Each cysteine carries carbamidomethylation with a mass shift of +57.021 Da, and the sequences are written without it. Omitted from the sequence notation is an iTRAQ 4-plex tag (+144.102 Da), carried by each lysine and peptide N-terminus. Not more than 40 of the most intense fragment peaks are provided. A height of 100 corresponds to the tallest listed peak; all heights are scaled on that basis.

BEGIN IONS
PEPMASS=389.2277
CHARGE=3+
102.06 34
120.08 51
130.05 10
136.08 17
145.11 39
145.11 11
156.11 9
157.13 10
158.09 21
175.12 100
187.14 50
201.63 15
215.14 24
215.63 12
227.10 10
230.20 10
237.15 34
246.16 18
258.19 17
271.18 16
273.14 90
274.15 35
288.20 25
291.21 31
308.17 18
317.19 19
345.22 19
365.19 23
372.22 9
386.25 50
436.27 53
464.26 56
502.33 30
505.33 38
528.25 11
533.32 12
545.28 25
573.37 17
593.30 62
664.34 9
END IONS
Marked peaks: y1 at 175.12, y2 at 288.20, y4 at 502.33, y5 at 573.37, b1 at 308.17, b2 at 365.19, b3 at 464.26, b4 at 593.30, b5 at 664.34, y1-NH3 at 158.09, y2-NH3 at 271.18, y3-NH3 at 372.22, a3 at 436.27, imm E at 102.06, imm Y at 136.08, tag ion at 145.11
Suggested sequence: YGVEALTLR (firm, 99%)
Formula: C50[13C]3H88N13[15N]O15
Error: -1.0 ppm
Cleavages seen: 7 of 8
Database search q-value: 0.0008
From protein: GPI-anchor transamidase component GPAA1 (Gpaa1, Q9WTK3)
Position in protein: 312-320
Species: Mus musculus
Order not shown by the fragments: L6-T7

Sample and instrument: The sample was obtained from Mus musculus. Sample conditions: material: sperm; itraq mix: Cmtm4 knockout and wild type. The protease here was trypsin. Instrument: Q Exactive.